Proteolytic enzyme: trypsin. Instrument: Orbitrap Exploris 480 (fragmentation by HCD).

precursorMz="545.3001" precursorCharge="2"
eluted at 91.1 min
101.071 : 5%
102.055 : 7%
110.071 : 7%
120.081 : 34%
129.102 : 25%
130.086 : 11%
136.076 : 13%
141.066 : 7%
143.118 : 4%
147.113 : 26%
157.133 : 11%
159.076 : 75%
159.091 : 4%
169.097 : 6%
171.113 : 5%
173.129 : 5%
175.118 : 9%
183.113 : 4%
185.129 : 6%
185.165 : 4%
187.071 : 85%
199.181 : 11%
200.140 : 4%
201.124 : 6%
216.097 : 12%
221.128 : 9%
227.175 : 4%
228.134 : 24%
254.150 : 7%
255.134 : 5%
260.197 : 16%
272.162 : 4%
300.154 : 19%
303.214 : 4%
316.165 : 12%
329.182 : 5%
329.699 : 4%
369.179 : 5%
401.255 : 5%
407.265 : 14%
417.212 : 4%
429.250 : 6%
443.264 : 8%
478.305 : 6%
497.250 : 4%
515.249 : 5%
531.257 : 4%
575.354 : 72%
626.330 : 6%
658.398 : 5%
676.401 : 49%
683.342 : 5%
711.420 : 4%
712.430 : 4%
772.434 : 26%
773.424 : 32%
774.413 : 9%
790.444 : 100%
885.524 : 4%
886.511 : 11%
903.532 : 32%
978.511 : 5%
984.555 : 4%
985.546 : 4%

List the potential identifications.
DALNTPAFLK, 99%

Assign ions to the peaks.
* 790.444 = y(7)
* 187.071 = b(2)
* 159.076 = a(2)
* 575.354 = y(5)
* 676.401 = y(6)
* 120.081 = imm. F
* 903.532 = y(8)
* 773.424 = y(7)-NH3
* 147.113 = y(1)
* 772.434 = y(7)-H2O
* 129.102 = y(1)-H2O
* 228.134 = int(LN)
* 300.154 = b(3)
* 260.197 = y(2)
* 407.265 = y(3)
* 316.165 = int(PAF)
* 216.097 = int(NT)
* 886.511 = y(8)-NH3
* 157.133 = int(AL-CO)
* 130.086 = y(1)-NH3
* 443.264 = y(8)-H2O 2+
* 478.305 = y(4)
* 185.129 = int(AL)
* 169.097 = int(PA)
* 429.250 = int(PAFL)
* 683.342 = b(7)
* 658.398 = y(6)-H2O
* 329.182 = int(LNT)
* 515.249 = b(5)
* 200.140 = int(LN-CO)
* 272.162 = a(3)
* 417.212 = int(TPAF)
* 329.699 = y(6)-H2O 2+
* 885.524 = y(8)-H2O

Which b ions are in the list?
b2, b3, b5 and b7.

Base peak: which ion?
The peak at m/z 790.444 belongs to y(7), i.e. the last 7 residues (NTPAFLK), charge 1+.

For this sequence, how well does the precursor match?
-0.9 ppm, based on a calculated m/z of 545.3006.

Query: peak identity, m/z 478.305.
The signal at m/z 478.305 is annotated y(4): the last 4 residues (AFLK), charge 1+.